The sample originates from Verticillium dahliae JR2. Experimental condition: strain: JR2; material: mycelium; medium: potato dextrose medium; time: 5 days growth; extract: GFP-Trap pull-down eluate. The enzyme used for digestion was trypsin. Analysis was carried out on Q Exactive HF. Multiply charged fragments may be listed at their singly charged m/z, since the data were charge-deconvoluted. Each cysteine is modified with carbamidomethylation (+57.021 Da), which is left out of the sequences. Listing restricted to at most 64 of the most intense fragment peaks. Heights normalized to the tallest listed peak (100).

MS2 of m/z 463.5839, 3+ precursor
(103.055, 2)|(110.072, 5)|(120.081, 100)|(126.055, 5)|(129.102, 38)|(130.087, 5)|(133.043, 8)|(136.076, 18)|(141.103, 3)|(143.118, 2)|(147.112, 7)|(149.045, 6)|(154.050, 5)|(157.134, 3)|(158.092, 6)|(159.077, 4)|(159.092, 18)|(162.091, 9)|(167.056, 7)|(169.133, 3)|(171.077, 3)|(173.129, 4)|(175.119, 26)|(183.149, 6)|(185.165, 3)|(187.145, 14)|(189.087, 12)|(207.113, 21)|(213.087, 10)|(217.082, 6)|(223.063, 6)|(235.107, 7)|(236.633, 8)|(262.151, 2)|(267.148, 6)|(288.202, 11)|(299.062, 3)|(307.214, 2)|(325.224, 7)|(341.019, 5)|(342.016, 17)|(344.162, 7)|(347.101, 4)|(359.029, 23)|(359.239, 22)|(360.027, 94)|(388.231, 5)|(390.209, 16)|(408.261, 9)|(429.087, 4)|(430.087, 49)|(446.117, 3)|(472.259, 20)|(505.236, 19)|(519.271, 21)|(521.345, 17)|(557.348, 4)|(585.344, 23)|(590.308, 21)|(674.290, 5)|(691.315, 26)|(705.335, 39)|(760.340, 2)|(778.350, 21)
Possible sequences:
1. KPVM(ox)LVDACAIR - very high
Formula: C59H105N17O17S2; Monoisotopic mass: 1387.7316 Da; Bond coverage: 9 of 11; From protein: Pyruvate decarboxylase (BJF96_g10023, A0A2J8D0J1); Position in protein: 221-232; Protein's organism: Verticillium dahliae; Observed mass: 1387.730 Da; Order not fixed by the main ion series: K1-V3
Assigned peaks:
133.04,imm C(cam)
158.09,y1-NH3+
175.12,y1+
236.63,b4++
288.20,y2+
307.21,b3-H2O+
325.22,b3+
344.16,y6-H2O++
347.10,internal-DAC
359.24,y3+
408.26,b4-CH4SO+
472.26,b4+
519.27,y4+
521.35,b5-CH4SO+
557.35,a5+
585.34,b5+
590.31,y5+
705.34,y6+